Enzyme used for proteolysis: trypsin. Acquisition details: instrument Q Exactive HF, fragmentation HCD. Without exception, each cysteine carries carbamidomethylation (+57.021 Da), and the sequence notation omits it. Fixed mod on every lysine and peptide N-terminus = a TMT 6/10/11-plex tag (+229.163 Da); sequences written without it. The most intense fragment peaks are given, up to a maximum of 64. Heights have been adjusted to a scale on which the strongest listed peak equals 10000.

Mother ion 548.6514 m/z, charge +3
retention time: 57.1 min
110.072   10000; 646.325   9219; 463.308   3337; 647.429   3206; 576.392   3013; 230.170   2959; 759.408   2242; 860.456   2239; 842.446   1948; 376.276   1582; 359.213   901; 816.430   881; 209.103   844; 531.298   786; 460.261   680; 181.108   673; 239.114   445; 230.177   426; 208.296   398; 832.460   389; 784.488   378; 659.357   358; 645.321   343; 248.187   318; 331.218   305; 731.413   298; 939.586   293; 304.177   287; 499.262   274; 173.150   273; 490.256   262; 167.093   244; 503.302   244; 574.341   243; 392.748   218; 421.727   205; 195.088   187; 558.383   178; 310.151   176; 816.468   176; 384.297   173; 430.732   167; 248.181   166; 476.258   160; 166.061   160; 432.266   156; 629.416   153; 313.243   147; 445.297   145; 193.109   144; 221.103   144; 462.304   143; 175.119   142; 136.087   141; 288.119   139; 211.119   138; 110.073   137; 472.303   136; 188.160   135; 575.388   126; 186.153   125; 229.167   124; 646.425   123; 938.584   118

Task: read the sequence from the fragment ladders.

Neutral mass 1642.932 Da (precursor m/z 548.6514, 3+).

We read the y series from the C-terminus, starting from water plus a proton (19.018):
y1 376.276: +357.258 = K(+229.16)
y2 463.308: +87.032 = S
y3 576.392: +113.084 = L/I
y4 647.429: +71.037 = A
y5 784.488: +137.059 = H
MH+ minus the last y ion: 859.45 = a gap, not read here

We read the b series from the N-terminus, starting from a proton (1.007):
b1 359.213: +358.206 = E with the terminal +229.16
b2 460.261: +101.048 = T
b3 531.298: +71.037 = A
b4 646.325: +115.027 = D
b5 759.408: +113.083 = L/I
b6 860.456: +101.048 = T

It matches ETADITHALSK, which is 1642.930 Da by calculation. These steps cannot tell L from I.

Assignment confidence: 99%
Assigned peaks:
ion	m/z
H immonium	110.072
internal HA-CO	181.108
internal HA	209.103
internal TH-CO	211.119
internal TH-H2O	221.103
whole tag	230.170
internal TH	239.114
internal TAD	288.119
internal THA	310.151
a1	331.218
b1	359.213
y1	376.276
y5++	392.748
a2	432.266
y2-H2O	445.297
b2	460.261
y2	463.308
b7-H2O++	490.256
b7++	499.262
a3	503.302
b3	531.298
y3-H2O	558.383
y3	576.392
y4-H2O	629.416
b4	646.325
y4	647.429
a5	731.413
b5	759.408
y5	784.488
a6	832.460
b6-H2O	842.446
b6	860.456